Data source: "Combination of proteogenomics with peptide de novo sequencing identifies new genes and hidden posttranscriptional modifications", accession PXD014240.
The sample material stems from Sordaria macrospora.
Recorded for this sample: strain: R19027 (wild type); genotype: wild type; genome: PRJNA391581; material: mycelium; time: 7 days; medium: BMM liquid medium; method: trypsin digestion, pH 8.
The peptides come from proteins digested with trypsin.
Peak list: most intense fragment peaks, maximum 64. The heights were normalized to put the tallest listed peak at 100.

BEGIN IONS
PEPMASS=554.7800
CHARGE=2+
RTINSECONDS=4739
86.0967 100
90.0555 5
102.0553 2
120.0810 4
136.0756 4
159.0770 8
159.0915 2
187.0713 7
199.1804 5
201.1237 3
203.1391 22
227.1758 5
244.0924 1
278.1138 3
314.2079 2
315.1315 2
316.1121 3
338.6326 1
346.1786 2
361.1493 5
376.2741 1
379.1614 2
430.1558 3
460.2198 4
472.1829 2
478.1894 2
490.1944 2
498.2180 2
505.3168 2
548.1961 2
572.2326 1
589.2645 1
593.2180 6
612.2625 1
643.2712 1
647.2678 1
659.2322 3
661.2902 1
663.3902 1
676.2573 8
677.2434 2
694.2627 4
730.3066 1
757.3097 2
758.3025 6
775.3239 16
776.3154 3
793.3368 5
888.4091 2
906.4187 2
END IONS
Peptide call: DAENYTVLLA, very high
Matched intensity: 84%; Backbone bonds with an ion: 8 of 9; Protein match: Fimbrin (SMACR_06170, A0A8S8ZRL9); Residues: 320-329; Precursor neutral mass: 1107.545 Da
Identified fragments: 90.0555 [y1+]; 203.1391 [y2+]; 187.0713 [b2+]; 316.1121 [b3+]; 430.1558 [b4+]; 593.2180 [b5+]; 694.2627 [b6+]; 793.3368 [b7+]; 906.4187 [b8+]; 676.2573 [b6-H2O+]; 677.2434 [b6-NH3+]; 775.3239 [b7-H2O+]; 776.3154 [b7-NH3+]; 888.4091 [b8-H2O+]; 159.0770 [a2+]; 199.1804 [int(LL-CO)]; 201.1237 [int(TV)]; 227.1758 [int(LL)]; 244.0924 [int(EN)]; 278.1138 [int(NY)]; 314.2079 [int(TVL)]; 315.1315 [int(AEN)]; 361.1493 [int(NYT-H2O)]; 379.1614 [int(NYT)]; 478.1894 [int(AENY)]; 86.0967 [imm L/I]; 102.0553 [imm E]; 136.0756 [imm Y]